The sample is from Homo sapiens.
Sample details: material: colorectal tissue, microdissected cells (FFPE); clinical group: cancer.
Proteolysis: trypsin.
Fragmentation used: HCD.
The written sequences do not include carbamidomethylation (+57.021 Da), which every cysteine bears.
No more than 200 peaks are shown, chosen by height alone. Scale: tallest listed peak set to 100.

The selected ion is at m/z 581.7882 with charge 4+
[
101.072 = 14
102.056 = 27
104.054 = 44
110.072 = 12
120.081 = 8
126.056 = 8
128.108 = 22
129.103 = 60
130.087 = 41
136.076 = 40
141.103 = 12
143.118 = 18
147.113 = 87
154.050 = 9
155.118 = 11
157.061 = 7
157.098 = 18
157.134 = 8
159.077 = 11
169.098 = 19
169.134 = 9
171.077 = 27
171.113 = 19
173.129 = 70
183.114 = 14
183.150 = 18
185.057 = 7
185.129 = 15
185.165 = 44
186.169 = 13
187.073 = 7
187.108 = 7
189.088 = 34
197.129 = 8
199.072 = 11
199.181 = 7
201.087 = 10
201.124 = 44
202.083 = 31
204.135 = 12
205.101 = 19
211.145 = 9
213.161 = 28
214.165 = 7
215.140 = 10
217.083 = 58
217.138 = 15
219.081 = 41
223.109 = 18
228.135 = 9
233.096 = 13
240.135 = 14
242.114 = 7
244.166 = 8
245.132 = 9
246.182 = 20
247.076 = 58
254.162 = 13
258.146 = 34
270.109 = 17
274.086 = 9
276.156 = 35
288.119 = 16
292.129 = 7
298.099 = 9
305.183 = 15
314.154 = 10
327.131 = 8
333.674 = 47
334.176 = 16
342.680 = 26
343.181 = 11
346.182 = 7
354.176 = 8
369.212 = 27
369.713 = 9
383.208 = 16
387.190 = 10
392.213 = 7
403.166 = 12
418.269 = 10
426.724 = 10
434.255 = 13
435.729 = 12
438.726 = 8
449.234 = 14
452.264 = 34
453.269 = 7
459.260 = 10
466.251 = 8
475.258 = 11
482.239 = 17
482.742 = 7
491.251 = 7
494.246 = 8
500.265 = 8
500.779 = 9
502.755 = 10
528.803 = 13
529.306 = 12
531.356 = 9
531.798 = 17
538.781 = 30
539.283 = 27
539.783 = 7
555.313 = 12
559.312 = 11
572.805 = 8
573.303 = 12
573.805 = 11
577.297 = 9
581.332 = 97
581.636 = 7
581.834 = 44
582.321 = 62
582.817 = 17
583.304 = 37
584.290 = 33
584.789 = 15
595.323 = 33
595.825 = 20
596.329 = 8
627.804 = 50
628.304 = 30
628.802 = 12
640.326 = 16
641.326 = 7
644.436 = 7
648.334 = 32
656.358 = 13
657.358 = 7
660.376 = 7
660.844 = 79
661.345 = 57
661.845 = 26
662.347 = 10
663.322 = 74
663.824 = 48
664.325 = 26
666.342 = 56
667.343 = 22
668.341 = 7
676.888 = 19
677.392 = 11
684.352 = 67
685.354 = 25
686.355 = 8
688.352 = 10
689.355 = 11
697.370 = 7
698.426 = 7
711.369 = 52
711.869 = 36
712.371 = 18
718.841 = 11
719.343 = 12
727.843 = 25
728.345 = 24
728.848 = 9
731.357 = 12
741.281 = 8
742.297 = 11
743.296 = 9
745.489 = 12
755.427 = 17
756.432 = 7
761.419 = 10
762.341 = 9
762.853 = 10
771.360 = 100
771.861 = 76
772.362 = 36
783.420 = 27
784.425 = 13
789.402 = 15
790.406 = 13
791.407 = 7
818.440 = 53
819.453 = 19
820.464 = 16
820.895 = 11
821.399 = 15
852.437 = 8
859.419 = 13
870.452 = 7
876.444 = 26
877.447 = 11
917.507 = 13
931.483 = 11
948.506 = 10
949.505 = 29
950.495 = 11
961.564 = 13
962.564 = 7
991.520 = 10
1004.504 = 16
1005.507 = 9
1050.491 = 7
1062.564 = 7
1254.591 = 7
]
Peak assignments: 771.360 y13++, 147.113 y1+, 771.861 y13++ isotope, 663.322 y11++, 684.352 b6+, 129.103 y1-H2O+, 666.342 b6-H2O+, 627.804 y10++, 663.824 y11++ isotope, 333.674 b6-H2O++, 104.054 Imm-M, 130.087 y1-NH3+, 136.076 Imm-Y, 772.362 y13++ 2nd isotope, 276.156 y2+, 452.264 b4+, 258.146 y2-H2O+, 584.290 y9++, 628.304 y10++ isotope, 102.056 Imm-E, 783.420 b7+, 876.444 y7+, 342.680 b6++, 664.325 y11++ 2nd isotope, 727.843 y12++, 685.354 b6+ isotope, 728.345 y12++ isotope, 667.343 b6-H2O+ isotope, 270.109 internal SEA-H2O, 755.427 a7+, 334.176 b6-H2O++ isotope, 288.119 internal SEA, 1004.504 y8+, 383.208 b7-H2O++, 821.399 y14++ isotope, 584.789 y9++ isotope, 101.072 Imm-Q, 656.358 a6+, 434.255 b4-H2O+, 254.162 b2+, 859.419 y7-NH3+, 784.425 b7+ isotope, 435.729 b8++, 719.343 y12-H2O++ isotope, 628.802 y10++ 2nd isotope, 343.181 b6++ isotope, 820.895 y14++, 718.841 y12-H2O++, 877.447 y7+ isotope, 387.190 y3-H2O+, 762.853 y13-NH3++, 502.755 y8++, 426.724 b8-H2O++, 728.848 y12++ 2nd isotope, 1005.507 y8+ isotope, 686.355 b6+ 2nd isotope, 494.246 y8-NH3++, 438.726 y7++, 852.437 b8-H2O+, 756.432 a7+ isotope, 453.269 b4+ isotope, 491.251 b9-H2O++, 870.452 b8+, 668.341 b6-H2O+ 2nd isotope, 392.213 b7++, 1254.591 y10+, 657.358 a6+ isotope
Best hit: RPPTMTVSEASYQSERVEEK
Conf.: 0.99
Runners-up: none close
Mods: none
Elemental formula: C97H158N28O36S
Calculated mass: 2323.1114 Da
Precursor mass error: +5.3 ppm
Bond coverage: 12 of 19
From protein: LIM domain only protein 7 (LMO7, Q8WWI1)
Position in protein: 815-834
Measured neutral mass: 2323.124 Da
Residues whose order the peaks leave open: R1-P2, P3-T4, M5-T6, S14-E18